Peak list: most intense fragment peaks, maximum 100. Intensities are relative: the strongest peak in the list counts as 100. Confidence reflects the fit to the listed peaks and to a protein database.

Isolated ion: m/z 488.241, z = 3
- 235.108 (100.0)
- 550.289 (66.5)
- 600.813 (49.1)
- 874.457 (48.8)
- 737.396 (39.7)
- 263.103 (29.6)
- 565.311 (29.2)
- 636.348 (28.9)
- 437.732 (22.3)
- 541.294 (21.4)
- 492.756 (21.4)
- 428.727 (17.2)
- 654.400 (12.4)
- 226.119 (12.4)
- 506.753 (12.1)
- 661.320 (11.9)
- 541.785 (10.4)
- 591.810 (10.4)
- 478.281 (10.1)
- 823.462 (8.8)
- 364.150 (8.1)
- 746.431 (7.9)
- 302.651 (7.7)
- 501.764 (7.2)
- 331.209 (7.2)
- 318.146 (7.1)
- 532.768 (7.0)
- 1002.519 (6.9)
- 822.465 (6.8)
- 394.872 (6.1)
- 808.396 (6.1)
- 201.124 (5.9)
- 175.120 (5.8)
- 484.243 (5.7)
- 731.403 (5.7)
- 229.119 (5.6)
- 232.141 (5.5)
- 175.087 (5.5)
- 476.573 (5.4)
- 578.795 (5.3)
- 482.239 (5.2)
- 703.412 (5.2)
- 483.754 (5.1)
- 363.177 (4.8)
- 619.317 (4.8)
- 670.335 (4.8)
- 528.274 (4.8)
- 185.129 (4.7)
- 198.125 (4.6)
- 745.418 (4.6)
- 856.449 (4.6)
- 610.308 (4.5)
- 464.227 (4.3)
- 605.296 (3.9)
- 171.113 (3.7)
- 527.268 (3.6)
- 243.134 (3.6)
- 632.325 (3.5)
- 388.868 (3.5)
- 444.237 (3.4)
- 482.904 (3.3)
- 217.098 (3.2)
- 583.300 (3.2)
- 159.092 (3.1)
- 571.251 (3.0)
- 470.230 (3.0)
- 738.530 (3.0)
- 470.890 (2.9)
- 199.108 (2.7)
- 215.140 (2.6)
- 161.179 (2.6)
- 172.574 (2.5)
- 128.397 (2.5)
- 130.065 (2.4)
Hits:
  DFTPQHTASFVGR (0.99)
Molecular formula: C65H95N19O20 | Monoisotopic mass: 1461.7001 Da | Intensity explained: 69% | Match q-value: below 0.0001 | Protein's organism: Ferrimicrobium acidiphilum
Fragment ions:
m/z 235.108: a2
m/z 550.289: y10^2+
m/z 600.813: y11^2+
m/z 874.457: y8
m/z 737.396: y7
m/z 263.103: b2
m/z 565.311: y5
m/z 636.348: y6
m/z 437.732: y8^2+
m/z 492.756: y9-H2O^2+
m/z 428.727: y8-H2O^2+
m/z 226.119: PQ internal
m/z 591.810: y11-H2O^2+
m/z 478.281: y4
m/z 364.150: b3
m/z 501.764: y9^2+
m/z 331.209: y3
m/z 1002.519: y9
m/z 175.120: y1
m/z 232.141: y2
m/z 482.239: p-H2O^3+
m/z 363.177: PQH internal
m/z 619.317: y6-NH3
m/z 198.125: PQ-CO internal
m/z 856.449: y8-H2O
m/z 464.227: TPQH internal
m/z 171.113: TP-CO internal
m/z 571.251: b5-H2O
m/z 199.108: TP internal

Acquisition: The sample was taken from Ferrimicrobium acidiphilum DSM 19497. Recorded for this sample: strain: DSM 19497; material: cells. Protein cleavage by trypsin. Mass spectrometer Orbitrap Fusion, fragmentation HCD.